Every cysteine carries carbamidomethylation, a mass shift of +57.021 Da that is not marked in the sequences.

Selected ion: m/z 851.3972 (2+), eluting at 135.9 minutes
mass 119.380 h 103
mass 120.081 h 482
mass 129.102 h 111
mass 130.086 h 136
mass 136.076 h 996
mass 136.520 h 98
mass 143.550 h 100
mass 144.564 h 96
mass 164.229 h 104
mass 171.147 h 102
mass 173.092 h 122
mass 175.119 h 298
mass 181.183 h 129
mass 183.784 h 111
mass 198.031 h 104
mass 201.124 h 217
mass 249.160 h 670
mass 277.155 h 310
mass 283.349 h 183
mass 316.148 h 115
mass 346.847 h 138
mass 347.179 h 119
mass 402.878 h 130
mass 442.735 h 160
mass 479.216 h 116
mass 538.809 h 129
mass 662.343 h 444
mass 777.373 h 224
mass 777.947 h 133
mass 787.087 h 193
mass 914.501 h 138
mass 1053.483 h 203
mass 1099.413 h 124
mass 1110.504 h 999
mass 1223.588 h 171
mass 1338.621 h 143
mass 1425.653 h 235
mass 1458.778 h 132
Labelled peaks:
mz,ion
175.119,y1
662.343,y5
777.373,y6
1053.483,y8
1110.504,y9
1223.588,y10
1338.621,y11
1425.653,y12
277.155,b2
479.216,b4
249.160,a2
316.148,internal-SDI
120.081,imm(F)
136.076,imm(Y)
Assignment: LYSDIGFEDGWLMR
Confidence: 99%
PTMs: none | Elemental formula: C78H112N18O23S | Matched intensity: 63% | Bonds covered: 8 of 13 | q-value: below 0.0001 | Organism: Dicentrarchus labrax | Order not fixed by the main ion series: L1-Y2, F7-E8, G10-M13

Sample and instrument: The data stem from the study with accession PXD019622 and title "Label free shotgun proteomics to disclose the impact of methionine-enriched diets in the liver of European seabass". The sample originates from Dicentrarchus labrax. Recorded for this sample: material: liver; time: 85 days of feeding. The digest was prepared with trypsin. Measured on Q Exactive.